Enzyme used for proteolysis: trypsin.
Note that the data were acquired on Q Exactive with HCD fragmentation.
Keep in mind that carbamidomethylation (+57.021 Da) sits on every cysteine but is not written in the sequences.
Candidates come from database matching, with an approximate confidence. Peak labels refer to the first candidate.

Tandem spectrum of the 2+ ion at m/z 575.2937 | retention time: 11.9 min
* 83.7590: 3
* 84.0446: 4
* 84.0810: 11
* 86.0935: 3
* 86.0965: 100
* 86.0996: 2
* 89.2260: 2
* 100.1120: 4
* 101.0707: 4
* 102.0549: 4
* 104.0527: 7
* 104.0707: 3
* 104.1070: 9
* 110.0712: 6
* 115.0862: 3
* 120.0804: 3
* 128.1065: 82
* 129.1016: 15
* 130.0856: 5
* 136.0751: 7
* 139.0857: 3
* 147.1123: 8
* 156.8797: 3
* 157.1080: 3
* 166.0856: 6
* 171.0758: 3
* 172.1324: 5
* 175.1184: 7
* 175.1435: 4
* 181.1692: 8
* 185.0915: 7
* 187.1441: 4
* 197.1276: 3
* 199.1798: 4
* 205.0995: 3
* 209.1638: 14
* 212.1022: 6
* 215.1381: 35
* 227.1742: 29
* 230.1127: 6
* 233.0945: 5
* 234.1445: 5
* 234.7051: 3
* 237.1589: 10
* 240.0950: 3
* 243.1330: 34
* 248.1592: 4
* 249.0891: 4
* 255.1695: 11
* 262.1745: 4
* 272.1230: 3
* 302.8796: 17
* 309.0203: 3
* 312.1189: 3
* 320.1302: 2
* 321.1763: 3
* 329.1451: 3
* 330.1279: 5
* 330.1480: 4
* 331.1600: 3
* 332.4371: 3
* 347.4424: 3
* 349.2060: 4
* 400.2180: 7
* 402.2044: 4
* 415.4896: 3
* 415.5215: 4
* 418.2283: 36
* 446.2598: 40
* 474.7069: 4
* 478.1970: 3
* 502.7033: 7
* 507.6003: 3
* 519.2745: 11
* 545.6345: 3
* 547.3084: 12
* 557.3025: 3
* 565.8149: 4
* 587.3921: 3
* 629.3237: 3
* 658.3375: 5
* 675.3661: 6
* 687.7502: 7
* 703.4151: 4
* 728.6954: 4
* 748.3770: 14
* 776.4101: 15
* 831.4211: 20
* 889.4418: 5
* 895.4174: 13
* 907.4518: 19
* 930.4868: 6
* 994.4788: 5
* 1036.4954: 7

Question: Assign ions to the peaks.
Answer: 84.0446 is imm Q-17; 84.0810 is imm K-17; 86.0965 is imm L/I; 101.0707 is imm Q; 104.0527 is imm M; 128.1065 is a(1); 129.1016 is y(1)-18; 130.0856 is y(1)-17; 147.1123 is y(1); 185.0915 is internal PS; 212.1022 is internal TQ-18; 227.1742 is a(2); 230.1127 is internal TQ; 234.1445 is y(2); 237.1589 is b(2)-18; 249.0891 is internal M(ox)T; 255.1695 is b(2); 272.1230 is internal PSS; 321.1763 is y(3); 331.1600 is internal TQT; 400.2180 is y(4)-18; 402.2044 is b(3); 418.2283 is y(4); 478.1970 is internal M(ox)TQT; 519.2745 is y(5); 629.3237 is y(6)-18; 748.3770 is y(7); 831.4211 is y(8)-64; 895.4174 is y(8); 930.4868 is y(9)-64; 994.4788 is y(9)

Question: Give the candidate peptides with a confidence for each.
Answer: (ac)-IVM(ox)TQTPSSK [99%]

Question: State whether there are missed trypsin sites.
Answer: Missed sites: 0.

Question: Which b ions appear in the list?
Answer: b2 and b3.

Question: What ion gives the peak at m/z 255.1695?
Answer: m/z 255.1695 is b(2): the first 2 residues (IV), charge 1+.